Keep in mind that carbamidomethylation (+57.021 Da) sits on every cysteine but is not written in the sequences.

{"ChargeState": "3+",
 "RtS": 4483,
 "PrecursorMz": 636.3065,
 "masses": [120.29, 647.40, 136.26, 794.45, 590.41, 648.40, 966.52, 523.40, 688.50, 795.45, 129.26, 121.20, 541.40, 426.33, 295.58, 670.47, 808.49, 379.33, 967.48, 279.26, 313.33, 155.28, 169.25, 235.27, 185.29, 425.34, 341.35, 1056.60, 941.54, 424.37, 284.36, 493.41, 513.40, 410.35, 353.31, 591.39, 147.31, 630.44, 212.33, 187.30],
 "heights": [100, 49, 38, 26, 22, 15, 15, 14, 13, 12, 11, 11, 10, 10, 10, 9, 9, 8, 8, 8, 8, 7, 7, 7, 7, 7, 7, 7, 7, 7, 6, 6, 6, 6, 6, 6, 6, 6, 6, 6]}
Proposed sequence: SPVGSLFYDFFGPNTMK (99%)
Modifications: none | Formula: C90H127N19O25S | Monoisotopic mass: 1905.8971 Da | Precursor mass error: +0.3 ppm | Cleavages seen: 13 of 16 | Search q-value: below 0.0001 | Species: Escherichia coli
Peak annotations:
y1	147.31
y3	379.33
y4	493.41
y5	590.41
y6	647.40
y7	794.45
y8	941.54
y9	1056.60
b2	185.29
b3	284.36
b4	341.35
b6	541.40
b7	688.50
b8++	426.33
b9	966.52
y1-H2O	129.26
b5-H2O	410.35
b6-H2O	523.40
b7-H2O	670.47
a4	313.33
a6	513.40
immonium F	120.29
immonium Y	136.26
y5 isotope	591.39
y6 isotope	648.40
y7 isotope	795.45
b9 isotope	967.48

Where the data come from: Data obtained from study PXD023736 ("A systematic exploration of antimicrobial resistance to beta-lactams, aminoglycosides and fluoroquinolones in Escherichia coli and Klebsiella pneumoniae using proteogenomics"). The sample derives from Escherichia coli. Overnight Mueller-Hinton II broth cultures pelleted; lysis in deoxycholate buffer with heat and sonication, reduction, alkylation, acetone precipitation, trypsin digestion; nano-LC C18 90-min gradient, Orbitrap Fusion Lumos DDA, HCD with ion trap MS/MS. The sample: material: cell pellet; medium: Mueller-Hinton II broth; time: overnight culture. The protease used was trypsin. Tandem mass spectra were obtained on Orbitrap Fusion Lumos by means of HCD fragmentation. Low-resolution MS/MS; allow 0.5 m/z on fragment masses.